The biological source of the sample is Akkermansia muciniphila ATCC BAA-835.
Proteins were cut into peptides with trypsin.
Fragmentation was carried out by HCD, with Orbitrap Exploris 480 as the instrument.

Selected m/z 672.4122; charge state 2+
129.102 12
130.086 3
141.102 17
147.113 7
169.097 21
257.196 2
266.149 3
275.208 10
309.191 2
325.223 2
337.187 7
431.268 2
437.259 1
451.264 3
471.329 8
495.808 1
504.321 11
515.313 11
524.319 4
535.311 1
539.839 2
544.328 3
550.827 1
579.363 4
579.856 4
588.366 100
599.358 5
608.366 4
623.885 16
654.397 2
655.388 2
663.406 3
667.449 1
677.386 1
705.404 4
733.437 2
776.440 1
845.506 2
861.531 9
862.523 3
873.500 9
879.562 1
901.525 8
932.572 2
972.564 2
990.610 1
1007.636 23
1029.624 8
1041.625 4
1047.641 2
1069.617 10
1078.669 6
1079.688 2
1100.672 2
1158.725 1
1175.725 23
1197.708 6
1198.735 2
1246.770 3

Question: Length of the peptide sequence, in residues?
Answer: It has 13 residues.

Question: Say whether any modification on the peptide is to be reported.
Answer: No modifications to list.

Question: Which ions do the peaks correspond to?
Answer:
mz,ion
147.113,y1 +K
275.208,y2 +K
471.329,y4 +PV
667.449,y6 +PV
1007.636,y9 +PSR
504.321,y9++
1078.669,y10 +A
539.839,y10++
1175.725,y11 +P
588.366,y11++
1246.770,y12 +A
623.885,y12++
169.097,b2 +PA
266.149,b3 +P
337.187,b4 +A
873.500,b9
1069.617,b11 +PV
535.311,b11++
1197.708,b12 +K
599.358,b12++
129.102,y1-H2O
130.086,y1-NH3
257.196,y2-H2O
990.610,y9-NH3
495.808,y9-NH3++
579.363,y11-H2O++
579.856,y11-NH3++
141.102,a2
309.191,a4
1041.625,a11
663.406,precursor-H2O++
325.223,internal PVK

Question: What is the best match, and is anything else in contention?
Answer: {"PAPAPSRPVPVKK": 0.99}

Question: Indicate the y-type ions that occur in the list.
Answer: y1, y2, y4, y6, y9, y10, y11 and y12.

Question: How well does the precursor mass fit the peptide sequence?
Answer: The calculated value is m/z 672.4115, and the resulting error is +1.0 ppm.